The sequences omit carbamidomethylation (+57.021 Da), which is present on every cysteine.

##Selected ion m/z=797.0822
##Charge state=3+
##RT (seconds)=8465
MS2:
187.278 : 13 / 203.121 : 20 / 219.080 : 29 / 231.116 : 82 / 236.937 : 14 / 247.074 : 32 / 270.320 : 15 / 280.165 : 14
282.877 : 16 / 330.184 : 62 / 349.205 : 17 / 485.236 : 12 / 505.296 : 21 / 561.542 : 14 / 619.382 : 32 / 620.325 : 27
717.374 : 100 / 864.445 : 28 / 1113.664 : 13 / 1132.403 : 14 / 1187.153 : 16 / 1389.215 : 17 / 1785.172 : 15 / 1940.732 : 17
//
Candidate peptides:
- VMVIPSLSEAEAANLFPN[+0.9840]GVTTK: 90%
Molecular formula: C106H173N25O35S | Calculated mass: 2388.2247 Da | Intensity explained: 56% | Bond coverage: 7 of 22 | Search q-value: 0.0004 | Precursor neutral mass: 2388.225 Da
Peak annotations: 717.374 [y7], 231.116 [b2], 330.184 [b3], 864.445 [y8], 620.325 [y6], 505.296 [y5], 203.121 [a2], 349.205 [y3]

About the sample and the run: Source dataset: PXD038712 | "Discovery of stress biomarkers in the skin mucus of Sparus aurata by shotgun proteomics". Sample: Sparus aurata. Sample conditions: material: skin mucus; treatment: hypoxia. Cleavage enzyme: trypsin. Spectrometer: Q Exactive.